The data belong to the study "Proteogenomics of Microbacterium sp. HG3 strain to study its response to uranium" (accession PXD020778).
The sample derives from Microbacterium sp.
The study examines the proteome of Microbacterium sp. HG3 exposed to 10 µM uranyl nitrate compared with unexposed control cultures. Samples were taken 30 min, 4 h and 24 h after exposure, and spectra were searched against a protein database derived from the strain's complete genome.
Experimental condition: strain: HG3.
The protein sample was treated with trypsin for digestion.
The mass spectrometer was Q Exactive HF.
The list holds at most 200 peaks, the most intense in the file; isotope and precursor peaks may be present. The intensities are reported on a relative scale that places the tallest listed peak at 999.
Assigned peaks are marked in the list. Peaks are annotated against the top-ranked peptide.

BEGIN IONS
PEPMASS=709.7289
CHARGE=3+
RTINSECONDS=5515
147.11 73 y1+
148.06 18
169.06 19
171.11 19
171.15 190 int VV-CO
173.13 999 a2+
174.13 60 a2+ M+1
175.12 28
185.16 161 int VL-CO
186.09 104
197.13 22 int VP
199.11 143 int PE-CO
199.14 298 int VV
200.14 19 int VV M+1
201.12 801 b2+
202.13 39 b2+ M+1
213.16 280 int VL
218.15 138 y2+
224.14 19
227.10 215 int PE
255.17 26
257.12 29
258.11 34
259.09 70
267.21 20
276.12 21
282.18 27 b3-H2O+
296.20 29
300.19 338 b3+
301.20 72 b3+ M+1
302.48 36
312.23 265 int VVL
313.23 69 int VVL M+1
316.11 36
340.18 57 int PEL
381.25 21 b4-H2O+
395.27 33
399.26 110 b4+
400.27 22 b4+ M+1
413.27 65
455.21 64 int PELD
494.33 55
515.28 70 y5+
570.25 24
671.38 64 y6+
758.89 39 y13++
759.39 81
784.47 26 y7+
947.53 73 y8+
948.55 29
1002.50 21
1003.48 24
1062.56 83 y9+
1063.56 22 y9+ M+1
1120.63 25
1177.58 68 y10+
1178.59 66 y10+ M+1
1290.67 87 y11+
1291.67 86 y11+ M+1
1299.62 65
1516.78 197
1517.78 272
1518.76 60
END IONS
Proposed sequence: TVVVLVPELDDYLRPAEAK
Confidence in the match: confident, 99%
Modified residues: none | Calculated monoisotopic mass: 2126.1623 Da | Mass error: +1.2 ppm | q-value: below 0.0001 | Neutral mass: 2126.165 Da